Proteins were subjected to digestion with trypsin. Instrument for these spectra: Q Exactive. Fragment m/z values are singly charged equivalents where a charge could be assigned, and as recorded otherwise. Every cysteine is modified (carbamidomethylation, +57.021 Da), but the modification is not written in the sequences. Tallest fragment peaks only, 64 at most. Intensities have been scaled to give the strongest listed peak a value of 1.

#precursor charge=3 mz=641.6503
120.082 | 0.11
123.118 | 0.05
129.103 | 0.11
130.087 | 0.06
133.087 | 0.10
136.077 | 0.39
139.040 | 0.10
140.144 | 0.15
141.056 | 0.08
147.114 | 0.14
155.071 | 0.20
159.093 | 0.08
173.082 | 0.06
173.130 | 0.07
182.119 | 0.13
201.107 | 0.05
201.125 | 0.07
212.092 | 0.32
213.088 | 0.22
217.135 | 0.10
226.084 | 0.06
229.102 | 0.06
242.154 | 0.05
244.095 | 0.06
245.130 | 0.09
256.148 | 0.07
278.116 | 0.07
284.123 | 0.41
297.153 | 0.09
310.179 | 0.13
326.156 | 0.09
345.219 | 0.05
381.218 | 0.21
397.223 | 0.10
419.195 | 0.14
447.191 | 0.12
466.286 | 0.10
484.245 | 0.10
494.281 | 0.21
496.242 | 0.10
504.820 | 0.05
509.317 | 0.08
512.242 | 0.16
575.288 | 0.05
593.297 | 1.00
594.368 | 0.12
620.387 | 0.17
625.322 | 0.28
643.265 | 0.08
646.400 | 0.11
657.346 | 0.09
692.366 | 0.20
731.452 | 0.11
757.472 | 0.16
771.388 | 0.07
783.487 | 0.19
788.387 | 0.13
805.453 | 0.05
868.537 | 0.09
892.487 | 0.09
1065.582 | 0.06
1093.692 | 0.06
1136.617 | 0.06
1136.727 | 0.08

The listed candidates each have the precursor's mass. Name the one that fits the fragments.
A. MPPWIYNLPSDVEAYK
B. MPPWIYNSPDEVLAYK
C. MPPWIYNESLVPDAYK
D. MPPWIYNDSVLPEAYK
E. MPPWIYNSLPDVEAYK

C. Matched b and y ions per candidate: 8 for A, 8 for B, 14 for C, 8 for D and 8 for E.

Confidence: 99%
Peak labels: 129.103 is y1-H2O; 130.087 is y1-NH3; 136.077 is imm Y; 147.114 is y1; 159.093 is imm W; 201.107 is a2; 229.102 is b2; 297.153 is y5^2+; 310.179 is y2; 326.156 is b3; 381.218 is y3; 447.191 is int(PDAY); 484.245 is a4; 494.281 is int(PPWI); 496.242 is y4; 512.242 is b4; 575.288 is y5-H2O; 593.297 is y5; 625.322 is b5; 657.346 is int(PPWIY); 692.366 is y6; 771.388 is int(PPWIYN); 788.387 is b6; 805.453 is y7; 892.487 is y8